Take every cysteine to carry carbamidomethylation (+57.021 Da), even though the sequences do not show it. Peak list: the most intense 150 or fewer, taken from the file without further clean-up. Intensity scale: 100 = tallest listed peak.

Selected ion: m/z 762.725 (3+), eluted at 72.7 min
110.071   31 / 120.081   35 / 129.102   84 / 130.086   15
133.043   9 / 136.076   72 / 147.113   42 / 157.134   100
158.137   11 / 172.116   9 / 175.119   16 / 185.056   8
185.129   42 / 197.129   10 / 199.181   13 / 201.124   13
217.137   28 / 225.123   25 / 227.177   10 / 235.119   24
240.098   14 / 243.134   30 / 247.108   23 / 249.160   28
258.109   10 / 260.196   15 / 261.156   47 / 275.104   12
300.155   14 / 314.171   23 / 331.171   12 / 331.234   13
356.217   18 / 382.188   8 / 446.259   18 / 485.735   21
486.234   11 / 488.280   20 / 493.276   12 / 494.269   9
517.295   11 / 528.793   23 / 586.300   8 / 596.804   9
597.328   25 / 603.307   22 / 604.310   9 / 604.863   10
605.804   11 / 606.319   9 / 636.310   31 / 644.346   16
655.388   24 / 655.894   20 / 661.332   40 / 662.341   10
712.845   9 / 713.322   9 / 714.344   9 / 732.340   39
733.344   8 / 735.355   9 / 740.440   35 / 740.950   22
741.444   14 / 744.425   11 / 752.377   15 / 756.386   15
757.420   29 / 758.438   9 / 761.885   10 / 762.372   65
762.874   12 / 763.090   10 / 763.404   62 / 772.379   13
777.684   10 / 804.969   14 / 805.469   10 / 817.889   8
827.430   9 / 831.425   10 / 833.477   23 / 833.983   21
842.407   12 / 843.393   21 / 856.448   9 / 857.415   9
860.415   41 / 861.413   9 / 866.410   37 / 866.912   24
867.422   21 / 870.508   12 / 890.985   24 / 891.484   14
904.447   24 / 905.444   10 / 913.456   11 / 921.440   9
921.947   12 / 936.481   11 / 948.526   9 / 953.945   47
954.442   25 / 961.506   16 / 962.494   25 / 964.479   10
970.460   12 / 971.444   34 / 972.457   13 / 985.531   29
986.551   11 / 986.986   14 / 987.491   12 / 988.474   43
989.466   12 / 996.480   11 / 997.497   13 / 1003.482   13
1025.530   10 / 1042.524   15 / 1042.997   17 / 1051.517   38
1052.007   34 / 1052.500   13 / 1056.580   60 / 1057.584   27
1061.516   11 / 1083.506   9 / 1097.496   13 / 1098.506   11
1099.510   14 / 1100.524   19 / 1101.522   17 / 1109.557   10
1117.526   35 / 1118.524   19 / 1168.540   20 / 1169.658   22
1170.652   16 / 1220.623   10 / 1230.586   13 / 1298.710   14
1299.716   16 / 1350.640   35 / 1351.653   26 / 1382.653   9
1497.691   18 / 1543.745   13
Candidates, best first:
- KTPM[Oxidation]GIILDALEQQEDNINK, 99%
PTMs: oxidation on M4; Elemental formula: C97H164N26O35S; Calculated monoisotopic mass: 2285.1573 Da; Share of listed intensity explained: 31%; Source protein: PRA1 family protein 3 (Arl6ip5, Q8R5J9); Protein positions: 159-178
Fragment assignments:
y1: 147.113
y2: 261.156
y4: 488.280
y5: 603.307
y6: 732.340
y7: 860.415
y8: 988.474
y9: 1117.526
y10: 1230.586
b6: 644.346
b7: 757.420
b8: 870.508
b9: 985.531
b9++: 493.276
b10: 1056.580
b10++: 528.793
b11: 1169.658
b12: 1298.710
y1-H2O: 129.102
y1-NH3: 130.086
y6-H2O: 714.344
y7-H2O: 842.407
y7-NH3: 843.393
y8-H2O: 970.460
y8-NH3: 971.444
y8-H2O++: 485.735
y9-H2O: 1099.510
y13-H2O++: 756.386
b19-H2O++: 1061.516
int. LDA: 300.155
int. ALE: 314.171
y8-H2O++ iso1: 486.234
y5 iso1: 604.310
y6 iso1: 733.344
y7 iso1: 861.413
b10 iso1: 1057.584
y9 iso1: 1118.524
b11 iso1: 1170.652
b12 iso1: 1299.716

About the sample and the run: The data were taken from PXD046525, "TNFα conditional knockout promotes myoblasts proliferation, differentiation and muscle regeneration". The sample was taken from Mus musculus. Experimental condition: material: primary myoblasts; genotype: floxed control (Tnf flox); time: 2 days differentiation; extract: cytoplasmic protein fraction. Proteins were proteolysed with trypsin. The peptide ions were fragmented by HCD; the mass spectrometer was Orbitrap Exploris 480.